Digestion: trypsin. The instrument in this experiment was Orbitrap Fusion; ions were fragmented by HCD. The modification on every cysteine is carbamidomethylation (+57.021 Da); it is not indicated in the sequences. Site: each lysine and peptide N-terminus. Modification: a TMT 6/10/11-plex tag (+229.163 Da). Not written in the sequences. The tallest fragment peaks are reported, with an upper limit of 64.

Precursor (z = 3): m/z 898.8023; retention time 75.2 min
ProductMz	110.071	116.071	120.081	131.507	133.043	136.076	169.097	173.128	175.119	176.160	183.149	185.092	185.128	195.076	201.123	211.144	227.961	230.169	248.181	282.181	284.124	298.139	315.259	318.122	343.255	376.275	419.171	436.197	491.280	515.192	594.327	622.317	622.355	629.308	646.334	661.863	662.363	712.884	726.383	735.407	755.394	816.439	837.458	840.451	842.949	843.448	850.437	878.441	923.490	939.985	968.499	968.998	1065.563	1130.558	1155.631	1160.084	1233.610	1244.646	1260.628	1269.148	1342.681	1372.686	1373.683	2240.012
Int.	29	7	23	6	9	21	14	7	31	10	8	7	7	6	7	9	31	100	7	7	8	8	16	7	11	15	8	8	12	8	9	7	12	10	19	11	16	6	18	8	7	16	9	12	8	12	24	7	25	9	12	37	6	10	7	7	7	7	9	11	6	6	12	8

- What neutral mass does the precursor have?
  A neutral mass of 2693.385 Da follows from (m/z − 1.00728) × 3.

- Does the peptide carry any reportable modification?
  No modification to report.

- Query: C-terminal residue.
  Arginine [R].

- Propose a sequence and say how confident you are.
  FNMLDKDEINAEGIPLTCR
Probability correct: 99%

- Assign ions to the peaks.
  120.081 imm. F
133.043 imm. C(cam)
175.119 y1
230.169 cleaved tag
318.122 y2-17
419.171 y3-17
436.197 y3
491.280 b2
594.327 a3
622.317 b3
629.308 y5-17
646.334 y5
661.863 b7^2+
662.363 b7^2+ 13C
726.383 b8^2+
735.407 b4
816.439 y7
850.437 b5
939.985 b12^2+
968.499 b13^2+
1130.558 y10
1372.686 y12